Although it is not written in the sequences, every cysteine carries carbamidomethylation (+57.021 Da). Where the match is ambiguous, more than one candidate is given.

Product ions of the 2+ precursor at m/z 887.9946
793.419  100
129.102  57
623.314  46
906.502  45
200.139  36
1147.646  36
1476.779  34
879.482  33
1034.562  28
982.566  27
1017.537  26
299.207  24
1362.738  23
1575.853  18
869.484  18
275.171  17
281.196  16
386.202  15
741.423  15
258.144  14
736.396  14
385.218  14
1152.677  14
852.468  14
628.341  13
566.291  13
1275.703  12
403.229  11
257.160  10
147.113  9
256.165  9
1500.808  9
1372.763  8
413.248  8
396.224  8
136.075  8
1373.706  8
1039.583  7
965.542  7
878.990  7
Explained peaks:
* 129.102 = y1-H2O
* 136.075 = imm Y
* 147.113 = y1
* 200.139 = b2
* 257.160 = y2-H2O
* 258.144 = y2-NH3
* 275.171 = y2
* 281.196 = b3-H2O
* 299.207 = b3
* 385.218 = y3-H2O
* 386.202 = y3-NH3
* 396.224 = b4-NH3
* 403.229 = y3
* 413.248 = b4
* 566.291 = y4
* 623.314 = y5
* 628.341 = b6
* 736.396 = y6
* 741.423 = b7
* 793.419 = y7
* 852.468 = y15(2+)
* 869.484 = b8
* 878.990 = precursor-H2O(2+)
* 879.482 = precursor-NH3(2+)
* 906.502 = y8
* 965.542 = b9-NH3
* 982.566 = b9
* 1017.537 = y9-NH3
* 1034.562 = y9
* 1039.583 = b10
* 1147.646 = y10
* 1152.677 = b11
* 1275.703 = y11
* 1362.738 = y12
* 1372.763 = b13
* 1476.779 = y13
* 1500.808 = b14
* 1575.853 = y14
Proposed sequence: AKVNSQLQIGLGYQQK (prob. 99%)
Modifications: none; Theoretical neutral mass: 1773.9737 Da; Precursor mass error: +0.5 ppm; Intensity explained: 98%; Bonds covered: 15 of 15; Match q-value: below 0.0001; Organism: Nasonia vitripennis

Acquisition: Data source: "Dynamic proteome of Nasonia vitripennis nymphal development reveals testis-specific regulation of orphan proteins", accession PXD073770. organism=Nasonia vitripennis. Proteins were proteolysed with trypsin. Instrument: Q Exactive HF.